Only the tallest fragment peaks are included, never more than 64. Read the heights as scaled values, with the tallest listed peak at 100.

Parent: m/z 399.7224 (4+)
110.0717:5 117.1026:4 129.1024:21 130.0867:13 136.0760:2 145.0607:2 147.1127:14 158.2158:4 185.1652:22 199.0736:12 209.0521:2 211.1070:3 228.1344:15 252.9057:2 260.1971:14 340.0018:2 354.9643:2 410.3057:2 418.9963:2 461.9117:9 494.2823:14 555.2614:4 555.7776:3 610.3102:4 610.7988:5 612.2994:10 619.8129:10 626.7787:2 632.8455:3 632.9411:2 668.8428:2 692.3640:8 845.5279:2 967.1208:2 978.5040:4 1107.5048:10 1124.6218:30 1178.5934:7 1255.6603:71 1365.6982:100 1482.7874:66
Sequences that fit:
1. IVQMHANKREEIK (confidence 99%)
Modified residues: none
Formula: C68H118N22O20S
Backbone bonds with an ion: 7 of 12
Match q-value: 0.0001
Protein match: Elongation factor G (fusA, P0A6N0)
Protein's organism: Escherichia coli
Neutral mass: 1594.860 Da
Assignments:
- 147.1127: y1
- 260.1971: y2
- 494.2823: y8++
- 1124.6218: y9
- 1255.6603: y10
- 692.3640: y11++
- 461.9117: y11+++
- 1482.7874: y12
- 668.8428: b11++
- 129.1024: y1-H2O
- 130.0867: y1-NH3
- 1365.6982: y11-H2O
- 185.1652: a2
- 228.1344: int. VQ
- 110.0717: imm. H

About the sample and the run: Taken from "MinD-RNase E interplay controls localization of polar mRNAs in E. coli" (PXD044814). The analysed material came from Escherichia coli. Conditions of this sample: strain: chi1488 (minicell-producing); material: minicells (cell poles); extract: anti-GFP pull-down of MS2-GFP-bound RNA, on-bead tryptic digest. Digestion enzyme: trypsin. Acquisition was done on Q Exactive Plus. Fragment m/z values are singly charged equivalents where a charge could be assigned, and as recorded otherwise.